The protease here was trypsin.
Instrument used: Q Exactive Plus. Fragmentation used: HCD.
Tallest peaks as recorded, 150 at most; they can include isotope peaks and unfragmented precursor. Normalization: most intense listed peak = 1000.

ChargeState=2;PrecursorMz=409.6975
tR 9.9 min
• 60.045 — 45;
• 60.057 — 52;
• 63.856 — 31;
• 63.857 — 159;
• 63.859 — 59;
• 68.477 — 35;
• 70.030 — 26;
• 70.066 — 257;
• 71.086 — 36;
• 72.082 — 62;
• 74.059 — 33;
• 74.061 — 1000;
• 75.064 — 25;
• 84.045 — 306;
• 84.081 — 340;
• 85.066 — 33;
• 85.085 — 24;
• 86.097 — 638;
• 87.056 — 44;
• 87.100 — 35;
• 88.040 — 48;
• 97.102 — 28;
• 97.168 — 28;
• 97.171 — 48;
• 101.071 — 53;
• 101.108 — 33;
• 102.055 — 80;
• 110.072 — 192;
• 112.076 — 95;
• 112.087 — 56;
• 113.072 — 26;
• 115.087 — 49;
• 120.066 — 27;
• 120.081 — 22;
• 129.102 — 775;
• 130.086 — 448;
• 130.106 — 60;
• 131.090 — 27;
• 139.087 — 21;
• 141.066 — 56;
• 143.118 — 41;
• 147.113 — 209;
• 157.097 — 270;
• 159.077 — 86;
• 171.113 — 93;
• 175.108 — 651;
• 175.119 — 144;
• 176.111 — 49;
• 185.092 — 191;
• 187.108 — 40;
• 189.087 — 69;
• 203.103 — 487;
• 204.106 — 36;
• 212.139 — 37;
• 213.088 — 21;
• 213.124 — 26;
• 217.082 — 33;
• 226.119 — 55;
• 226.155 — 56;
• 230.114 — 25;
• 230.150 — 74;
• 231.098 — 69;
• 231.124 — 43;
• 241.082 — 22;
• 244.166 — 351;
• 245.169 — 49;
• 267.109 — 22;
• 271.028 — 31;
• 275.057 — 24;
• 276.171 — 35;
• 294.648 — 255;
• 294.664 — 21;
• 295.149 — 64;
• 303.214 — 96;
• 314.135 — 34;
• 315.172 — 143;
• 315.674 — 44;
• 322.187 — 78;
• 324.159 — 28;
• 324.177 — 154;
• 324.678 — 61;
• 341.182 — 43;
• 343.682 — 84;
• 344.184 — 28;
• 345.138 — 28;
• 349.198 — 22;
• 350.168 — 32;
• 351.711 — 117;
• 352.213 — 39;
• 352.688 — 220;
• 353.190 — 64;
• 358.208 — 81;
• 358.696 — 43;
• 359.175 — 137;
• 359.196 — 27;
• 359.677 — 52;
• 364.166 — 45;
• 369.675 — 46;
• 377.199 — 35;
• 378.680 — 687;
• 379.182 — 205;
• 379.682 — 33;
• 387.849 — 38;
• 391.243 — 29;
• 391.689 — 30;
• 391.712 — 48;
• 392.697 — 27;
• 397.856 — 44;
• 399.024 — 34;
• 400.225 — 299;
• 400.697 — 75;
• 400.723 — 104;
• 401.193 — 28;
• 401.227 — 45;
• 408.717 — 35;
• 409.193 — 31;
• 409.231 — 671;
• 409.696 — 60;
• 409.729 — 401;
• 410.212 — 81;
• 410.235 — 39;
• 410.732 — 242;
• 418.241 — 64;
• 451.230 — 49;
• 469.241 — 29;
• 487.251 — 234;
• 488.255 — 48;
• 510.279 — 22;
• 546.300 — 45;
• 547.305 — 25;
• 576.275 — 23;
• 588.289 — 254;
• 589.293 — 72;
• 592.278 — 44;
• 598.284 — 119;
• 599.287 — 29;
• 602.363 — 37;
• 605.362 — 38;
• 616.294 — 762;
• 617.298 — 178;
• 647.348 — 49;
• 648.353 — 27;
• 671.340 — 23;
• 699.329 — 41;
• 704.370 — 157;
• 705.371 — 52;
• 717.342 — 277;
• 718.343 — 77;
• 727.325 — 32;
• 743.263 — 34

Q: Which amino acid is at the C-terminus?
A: Residue: lysine (K).

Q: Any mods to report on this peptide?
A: None.

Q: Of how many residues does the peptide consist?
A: It has 7 residues.

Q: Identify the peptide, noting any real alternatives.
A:
  TTEENPK: 99%

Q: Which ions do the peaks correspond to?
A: 70.066 (Imm-P) | 74.061 (a1) | 75.064 (a1 M+1) | 84.045 (Imm-E-H2O) | 84.081 (Imm-K-NH3) | 85.085 (Imm-K-NH3 M+1) | 87.056 (Imm-N) | 101.108 (Imm-K) | 102.055 (Imm-E) | 129.102 (y1-H2O) | 130.086 (y1-NH3) | 130.106 (y1-H2O M+1) | 131.090 (y1-NH3 M+1) | 147.113 (y1) | 175.108 (a2) | 176.111 (a2 M+1) | 185.092 (b2-H2O) | 203.103 (b2) | 204.106 (b2 M+1) | 213.088 (int. TE-H2O) | 226.155 (y2-H2O) | 231.098 (int. TE) | 244.166 (y2) | 245.169 (y2 M+1) | 314.135 (b3-H2O) | 341.182 (y3-NH3) | 350.168 (y6-H2O(2+)) | 358.208 (y3) | 359.175 (y6(2+)) | 359.677 (y6(2+) M+1) | 400.697 (p-H2O(2+)) | 409.696 (p(2+)) | 469.241 (y4-H2O) | 487.251 (y4) | 488.255 (y4 M+1) | 598.284 (y5-H2O) | 599.287 (y5-H2O M+1) | 616.294 (y5) | 617.298 (y5 M+1) | 699.329 (y6-H2O) | 717.342 (y6) | 718.343 (y6 M+1)

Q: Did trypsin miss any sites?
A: Missed cleavages: none.